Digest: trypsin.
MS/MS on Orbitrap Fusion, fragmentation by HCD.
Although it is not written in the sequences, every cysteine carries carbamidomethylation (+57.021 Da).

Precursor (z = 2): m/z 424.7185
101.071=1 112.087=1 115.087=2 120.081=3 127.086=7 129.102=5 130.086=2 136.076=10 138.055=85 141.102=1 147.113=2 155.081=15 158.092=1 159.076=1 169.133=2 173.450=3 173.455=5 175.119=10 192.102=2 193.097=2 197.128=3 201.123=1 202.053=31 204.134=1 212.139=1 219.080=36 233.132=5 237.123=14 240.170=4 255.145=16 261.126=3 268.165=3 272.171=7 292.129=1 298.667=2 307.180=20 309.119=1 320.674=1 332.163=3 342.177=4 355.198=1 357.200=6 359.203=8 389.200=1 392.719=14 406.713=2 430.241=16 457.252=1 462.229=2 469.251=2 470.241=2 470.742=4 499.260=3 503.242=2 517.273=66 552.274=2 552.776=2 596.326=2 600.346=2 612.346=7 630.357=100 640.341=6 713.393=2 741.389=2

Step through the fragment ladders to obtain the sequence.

Precursor (2+) at m/z 424.7185: neutral mass 847.422 Da.

From the C-terminus, the y series, with water plus one proton (19.018) as its origin:
y1 175.119: +156.101 = R
y2 272.171: +97.052 = P
y3 359.203: +87.032 = S
y4 430.241: +71.038 = A
y5 517.273: +87.032 = S
y6 630.357: +113.084 = L/I
Mass difference, last y ion to MH+: 218.07 = a gap that fits A + M(+15.99), or M + S (order open)

Reading the b ions from the N-terminus, with a proton (1.007) as the start:
b2 219.080: +218.073 = a gap that fits A + M(+15.99), or M + S (order open)
b3 332.163: +113.083 = L/I

Putting the steps together: [gap 218.073]LSASPR. This is not a full sequence. Each L may be isoleucine.

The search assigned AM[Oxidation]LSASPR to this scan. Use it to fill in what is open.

AM[Oxidation] weighs 218.073, for the gap of 218.073.
The whole peptide comes to 847.422 Da, against 847.422 measured.

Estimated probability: 0.99
Marked peaks: Imm-R-NH3 at 112.087 | b2-CH4SO at 155.081 | y1-NH3 at 158.092 | int(SA) at 159.076 | y1 at 175.119 | int(LS) at 201.123 | b2 at 219.080 | int(M[Oxidation]L-CO) at 233.132 | y2-NH3 at 255.145 | int(M[Oxidation]L) at 261.126 | b3-CH4SO at 268.165 | y2 at 272.171 | b3 at 332.163 | y3-NH3 at 342.177 | b4-CH4SO at 355.198 | y7-CH4SO++ at 357.200 | y3 at 359.203 | y7++ at 389.200 | precursor-CH4SO++ at 392.719 | y4 at 430.241 | y5-H2O at 499.260 | y5 at 517.273 | y6-H2O at 612.346 | y6 at 630.357 | y7-CH4SO at 713.393